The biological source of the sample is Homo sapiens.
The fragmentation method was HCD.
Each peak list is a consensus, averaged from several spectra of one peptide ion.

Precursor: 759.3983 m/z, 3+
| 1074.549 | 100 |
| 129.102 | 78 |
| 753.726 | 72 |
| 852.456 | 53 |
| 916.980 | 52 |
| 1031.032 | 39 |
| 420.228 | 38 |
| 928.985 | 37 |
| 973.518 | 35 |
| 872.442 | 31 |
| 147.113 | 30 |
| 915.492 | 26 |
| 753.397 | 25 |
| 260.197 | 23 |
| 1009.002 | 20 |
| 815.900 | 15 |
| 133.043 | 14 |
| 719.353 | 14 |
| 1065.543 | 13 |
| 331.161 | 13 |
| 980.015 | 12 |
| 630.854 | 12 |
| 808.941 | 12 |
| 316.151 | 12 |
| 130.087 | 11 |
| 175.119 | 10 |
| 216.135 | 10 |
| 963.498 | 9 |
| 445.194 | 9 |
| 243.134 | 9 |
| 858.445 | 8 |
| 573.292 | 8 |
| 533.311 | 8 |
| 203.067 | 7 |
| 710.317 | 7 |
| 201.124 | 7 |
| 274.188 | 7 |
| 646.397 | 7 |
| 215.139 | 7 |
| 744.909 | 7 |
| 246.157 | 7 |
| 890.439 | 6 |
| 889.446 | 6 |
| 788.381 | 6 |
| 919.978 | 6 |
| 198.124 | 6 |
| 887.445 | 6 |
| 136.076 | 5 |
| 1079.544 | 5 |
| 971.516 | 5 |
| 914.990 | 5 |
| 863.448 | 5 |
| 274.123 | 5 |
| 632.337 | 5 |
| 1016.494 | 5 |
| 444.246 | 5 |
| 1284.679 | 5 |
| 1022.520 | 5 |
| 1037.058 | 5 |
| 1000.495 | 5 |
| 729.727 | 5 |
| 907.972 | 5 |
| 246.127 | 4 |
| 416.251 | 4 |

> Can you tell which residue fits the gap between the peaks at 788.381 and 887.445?
Spacing 99.064 -> valine (V), residue mass 99.068.

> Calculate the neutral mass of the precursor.
Neutral mass: 2275.173 Da; formula: (m/z − 1.00728) × 3.

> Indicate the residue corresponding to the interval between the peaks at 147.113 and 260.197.
The two peaks differ by 113.084; this matches leucine or isoleucine (L/I), residue mass 113.084.

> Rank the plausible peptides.
* KSDLESQVESLREELIC[Carbamidomethyl]LK: firm

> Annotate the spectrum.
y1: 147.113
y2: 260.197
y3: 420.228
y4: 533.311
y5: 646.397
y10²⁺: 630.854
y12²⁺: 744.909
y13²⁺: 808.941
y14²⁺: 852.456
y15²⁺: 916.980
y16²⁺: 973.518
y17²⁺: 1031.032
y18²⁺: 1074.549
b2: 216.135
b3: 331.161
b4: 444.246
b5: 573.292
b7: 788.381
b8: 887.445
b9: 1016.494
b14²⁺: 815.900
b15²⁺: 872.442
b16²⁺: 928.985
b17²⁺: 1009.002
b18²⁺: 1065.543
y1-H2O: 129.102
y1-NH3: 130.087
y15-H2O²⁺: 907.972
y17-NH3²⁺: 1022.520
b2-H2O: 198.124
b16-H2O²⁺: 919.978
b17-NH3²⁺: 1000.495
a4: 416.251
precursor-H2O³⁺: 753.397
precursor-NH3³⁺: 753.726
internal SL: 201.124
internal SD: 203.067
internal LE-CO: 215.139
internal LE: 243.134
internal IC[Carbamidomethyl]-CO: 246.127
internal IC[Carbamidomethyl]: 274.123
internal SDL: 316.151
internal SDLE: 445.194
immonium C(cam): 133.043

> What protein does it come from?
Keratin, type I cuticular Ha4 (KRT34, O76011), residues 173 to 191.

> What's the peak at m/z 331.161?
The ion b3 accounts for m/z 331.161: the first 3 residues (KSD), charge 1+.

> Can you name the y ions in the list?
y1, y2, y3, y4, y5, y10, y12, y13, y14, y15, y16, y17 and y18.